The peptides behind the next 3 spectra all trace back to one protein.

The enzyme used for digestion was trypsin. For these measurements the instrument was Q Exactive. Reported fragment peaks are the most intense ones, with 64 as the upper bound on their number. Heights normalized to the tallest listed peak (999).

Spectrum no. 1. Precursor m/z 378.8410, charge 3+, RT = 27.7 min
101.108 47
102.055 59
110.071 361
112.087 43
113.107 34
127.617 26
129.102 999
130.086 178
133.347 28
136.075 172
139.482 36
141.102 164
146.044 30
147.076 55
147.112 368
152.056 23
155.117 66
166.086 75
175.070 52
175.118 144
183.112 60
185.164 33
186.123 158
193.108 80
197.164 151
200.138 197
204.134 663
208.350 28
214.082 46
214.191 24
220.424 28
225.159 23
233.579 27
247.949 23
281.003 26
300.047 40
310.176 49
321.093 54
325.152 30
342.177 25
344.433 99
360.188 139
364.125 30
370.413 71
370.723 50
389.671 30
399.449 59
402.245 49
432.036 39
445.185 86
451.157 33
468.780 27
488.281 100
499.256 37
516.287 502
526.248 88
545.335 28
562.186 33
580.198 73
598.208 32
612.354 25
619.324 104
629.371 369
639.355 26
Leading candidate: NIEDHSEYK [95%]
Ion assignments: 129.102 -> y1-H2O, 147.112 -> y1, 110.071 -> imm. H, 200.138 -> a2, 130.086 -> y1-NH3, 136.075 -> imm. Y, 526.248 -> y4, 445.185 -> y7-H2O(2+), 102.055 -> imm. E, 147.076 -> y2-NH3(2+), 310.176 -> y2, 101.108 -> imm. K, 389.671 -> y6(2+)

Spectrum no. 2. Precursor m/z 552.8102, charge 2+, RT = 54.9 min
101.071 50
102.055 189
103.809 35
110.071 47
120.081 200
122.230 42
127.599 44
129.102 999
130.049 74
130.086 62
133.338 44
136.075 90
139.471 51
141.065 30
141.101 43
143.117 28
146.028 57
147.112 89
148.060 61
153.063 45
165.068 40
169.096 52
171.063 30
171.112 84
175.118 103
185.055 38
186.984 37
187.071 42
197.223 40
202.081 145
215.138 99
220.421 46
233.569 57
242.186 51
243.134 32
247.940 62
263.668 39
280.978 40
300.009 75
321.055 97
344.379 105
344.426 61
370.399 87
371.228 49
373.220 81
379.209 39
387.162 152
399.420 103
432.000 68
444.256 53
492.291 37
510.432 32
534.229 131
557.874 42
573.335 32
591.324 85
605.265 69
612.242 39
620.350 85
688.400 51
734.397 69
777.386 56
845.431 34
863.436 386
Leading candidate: LKENGALGFR [99%]
Ion assignments: 863.436 -> y8, 120.081 -> imm. F, 102.055 -> imm. E, 175.118 -> y1, 620.350 -> y6, 734.397 -> y7, 242.186 -> b2, 371.228 -> b3, 379.209 -> y3, 492.291 -> y4, 845.431 -> y8-H2O

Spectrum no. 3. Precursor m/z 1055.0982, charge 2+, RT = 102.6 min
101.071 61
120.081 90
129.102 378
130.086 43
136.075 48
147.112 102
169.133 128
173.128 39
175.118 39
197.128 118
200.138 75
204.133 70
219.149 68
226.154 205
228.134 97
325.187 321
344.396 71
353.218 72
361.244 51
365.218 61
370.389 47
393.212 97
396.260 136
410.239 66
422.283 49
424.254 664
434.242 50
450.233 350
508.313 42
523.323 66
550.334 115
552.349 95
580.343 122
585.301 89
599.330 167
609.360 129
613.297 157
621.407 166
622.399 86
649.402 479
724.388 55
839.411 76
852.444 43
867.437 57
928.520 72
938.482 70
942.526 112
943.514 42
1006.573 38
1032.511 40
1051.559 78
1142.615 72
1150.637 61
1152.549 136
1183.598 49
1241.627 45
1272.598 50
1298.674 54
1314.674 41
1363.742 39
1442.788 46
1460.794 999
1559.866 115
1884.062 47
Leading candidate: PKPVQVPGGVVLVDDTFTIK [99%]
Ion assignments: 1460.794 -> y14, 424.254 -> internal PVQV, 649.402 -> b6, 129.102 -> y1-H2O, 325.187 -> internal PVQ, 226.154 -> b2, 621.407 -> a6, 609.360 -> y5, 1559.866 -> y15, 550.334 -> b5, 942.526 -> y18(2+), 147.112 -> y1, 120.081 -> imm. F, 1051.559 -> y9, 839.411 -> y7, 938.482 -> y8, 410.239 -> internal PGGVV, 523.323 -> internal PGGVVL, 1150.637 -> y10, 101.071 -> imm. Q, 724.388 -> y6, 361.244 -> y3, 1884.062 -> y18, 1442.788 -> y14-H2O, 130.086 -> y1-NH3, 508.313 -> y4, 1363.742 -> y13, 1006.573 -> y19(2+)

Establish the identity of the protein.
DNA polymerase (2, P03680, Bacillus phage).

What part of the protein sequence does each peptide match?
NIEDHSEYK (31-39), LKENGALGFR (406-415), PKPVQVPGGVVLVDDTFTIK (556-575).

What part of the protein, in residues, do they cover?
covered=39; length=575 residues; coverage=7%